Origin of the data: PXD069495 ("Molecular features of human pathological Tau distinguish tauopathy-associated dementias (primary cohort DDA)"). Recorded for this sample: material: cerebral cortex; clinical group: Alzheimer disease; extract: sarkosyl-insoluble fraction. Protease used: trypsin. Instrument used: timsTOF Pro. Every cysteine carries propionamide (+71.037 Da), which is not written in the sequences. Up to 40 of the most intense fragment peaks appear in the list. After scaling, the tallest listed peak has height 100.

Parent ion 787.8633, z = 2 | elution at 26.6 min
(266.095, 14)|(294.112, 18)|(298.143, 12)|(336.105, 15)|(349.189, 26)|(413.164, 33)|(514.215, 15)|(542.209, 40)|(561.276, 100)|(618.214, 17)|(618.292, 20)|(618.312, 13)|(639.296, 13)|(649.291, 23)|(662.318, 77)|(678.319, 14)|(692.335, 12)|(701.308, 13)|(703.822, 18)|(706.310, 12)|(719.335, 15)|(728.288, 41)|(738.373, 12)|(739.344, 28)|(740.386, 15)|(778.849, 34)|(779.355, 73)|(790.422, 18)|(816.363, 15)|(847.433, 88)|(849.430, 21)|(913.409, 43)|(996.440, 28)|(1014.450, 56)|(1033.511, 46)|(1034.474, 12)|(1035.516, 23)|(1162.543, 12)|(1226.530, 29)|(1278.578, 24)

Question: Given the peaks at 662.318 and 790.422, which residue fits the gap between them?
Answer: Peak-to-peak difference 128.104; matches lysine (K), residue mass 128.095.

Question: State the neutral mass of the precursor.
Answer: The value is 1573.712 Da, the product of (m/z − 1.00728) and 2.

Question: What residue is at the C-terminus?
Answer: K, lysine.

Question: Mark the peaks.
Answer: 349.189 = y3, 561.276 = y5, 662.318 = y6, 790.422 = y7, 847.433 = y8, 1033.511 = y9, 1162.543 = y10, 639.296 = y11^2, 703.822 = y12^2, 739.344 = y13^2, 298.143 = b3, 413.164 = b4, 542.209 = b5, 728.288 = b6, 913.409 = b8, 1014.450 = b9, 1226.530 = b11, 649.291 = b12^2, 996.440 = b9-H2O, 514.215 = a5, 778.849 = prec-H2O^2, 779.355 = prec-NH3^2

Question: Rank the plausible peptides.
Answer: PAEDEWGKTPDAMK - high, 99%

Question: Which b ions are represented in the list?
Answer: b3, b4, b5, b6, b8, b9, b11 and b12.